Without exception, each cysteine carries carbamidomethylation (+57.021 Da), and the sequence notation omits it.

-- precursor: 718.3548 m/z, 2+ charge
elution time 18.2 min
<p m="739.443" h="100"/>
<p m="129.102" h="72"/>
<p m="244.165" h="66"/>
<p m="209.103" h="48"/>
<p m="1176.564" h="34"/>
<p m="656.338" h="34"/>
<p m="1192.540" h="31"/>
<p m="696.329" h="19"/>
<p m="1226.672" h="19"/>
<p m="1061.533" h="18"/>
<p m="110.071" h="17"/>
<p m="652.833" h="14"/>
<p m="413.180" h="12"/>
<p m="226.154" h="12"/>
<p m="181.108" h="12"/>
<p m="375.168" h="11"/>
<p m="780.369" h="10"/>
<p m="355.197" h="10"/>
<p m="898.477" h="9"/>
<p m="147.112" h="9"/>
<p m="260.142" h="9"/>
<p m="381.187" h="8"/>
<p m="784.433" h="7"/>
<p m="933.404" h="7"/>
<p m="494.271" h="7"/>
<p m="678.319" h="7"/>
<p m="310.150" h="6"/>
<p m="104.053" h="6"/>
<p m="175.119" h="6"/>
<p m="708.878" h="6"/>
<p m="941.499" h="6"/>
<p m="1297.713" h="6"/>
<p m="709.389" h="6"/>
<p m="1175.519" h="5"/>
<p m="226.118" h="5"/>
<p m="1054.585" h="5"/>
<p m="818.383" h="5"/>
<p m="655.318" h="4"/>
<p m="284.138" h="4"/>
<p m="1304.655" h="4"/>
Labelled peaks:
* 147.112 = y1 +K
* 244.165 = y2 +P
* 656.338 = y5 +PWE
* 784.433 = y6 +K
* 898.477 = y7 +N
* 1061.533 = y8 +Y
* 1176.564 = y9 +N[+0.9840]
* 1304.655 = y10 +K
* 652.833 = y10++
* 260.142 = b2 +MK
* 375.168 = b3 +N[+0.9840]
* 780.369 = b6 +YNK
* 1192.540 = b9 +PWE
* 129.102 = y1-H2O
* 226.154 = y2-H2O
* 355.197 = y3-H2O
* 1175.519 = b9-NH3
* 284.138 = int(PW)
* 413.180 = int(PWE)
* 104.053 = immonium M
Matches:
#1 MKN[+0.9840]YNKPWEPK, 99%
Monoisotopic mass: 1434.6966 Da
Precursor error: -1.1 ppm
Explained intensity: 56%
Protein match: ATP synthase F(0) complex subunit 8 (MT-ATP8, P03928)
Residues the ladder does not order: P7-E9

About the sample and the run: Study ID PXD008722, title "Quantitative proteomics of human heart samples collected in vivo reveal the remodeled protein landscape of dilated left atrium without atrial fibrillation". The sample material stems from Homo sapiens. The protease used was trypsin. Note that the data were acquired on Q Exactive with HCD fragmentation.